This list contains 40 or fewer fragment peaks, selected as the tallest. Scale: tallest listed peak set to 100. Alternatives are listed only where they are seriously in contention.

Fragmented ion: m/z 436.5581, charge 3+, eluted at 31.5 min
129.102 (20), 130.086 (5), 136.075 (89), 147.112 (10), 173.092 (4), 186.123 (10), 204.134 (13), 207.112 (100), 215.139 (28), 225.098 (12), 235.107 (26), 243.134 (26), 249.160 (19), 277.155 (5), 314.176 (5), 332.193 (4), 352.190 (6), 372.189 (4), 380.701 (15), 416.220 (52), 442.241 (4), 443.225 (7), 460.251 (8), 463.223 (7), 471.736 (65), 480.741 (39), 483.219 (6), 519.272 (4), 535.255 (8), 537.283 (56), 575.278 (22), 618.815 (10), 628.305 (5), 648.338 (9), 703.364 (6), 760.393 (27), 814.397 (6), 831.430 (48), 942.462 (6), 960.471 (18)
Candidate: AYIEAGKDQQGK (99%)
Monoisotopic mass: 1306.6517 Da
Backbone bonds with an ion: 11 of 11
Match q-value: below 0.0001
Protein: Fructose-1,6-bisphosphate aldolase, class II (fba, C0CU23)
Fragment matches:
129.10  y1-H2O
130.09  y1-NH3
136.08  immonium Y
147.11  y1
186.12  y2-H2O
204.13  y2
207.11  a2
215.14  IE-CO internal
235.11  b2
243.13  IE internal
249.16  YI-CO internal
277.16  YI internal
332.19  y3
352.19  y6++
372.19  y7-NH3++
380.70  y7++
416.22  y8++
442.24  y4-H2O
443.23  y4-NH3
460.25  y4
471.74  y9-H2O++
480.74  y9++
537.28  y10++
575.28  y5
618.82  y11++
760.39  y7
814.40  y8-NH3
831.43  y8
942.46  y9-H2O
960.47  y9

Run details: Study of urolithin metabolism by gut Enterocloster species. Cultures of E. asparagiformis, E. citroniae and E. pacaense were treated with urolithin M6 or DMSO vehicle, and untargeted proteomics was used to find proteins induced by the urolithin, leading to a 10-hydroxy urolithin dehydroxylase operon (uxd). Sample details: material: cell lysate; treatment: vehicle (DMSO); time: 4 h. enzyme=trypsin. Which instrument? Orbitrap Fusion.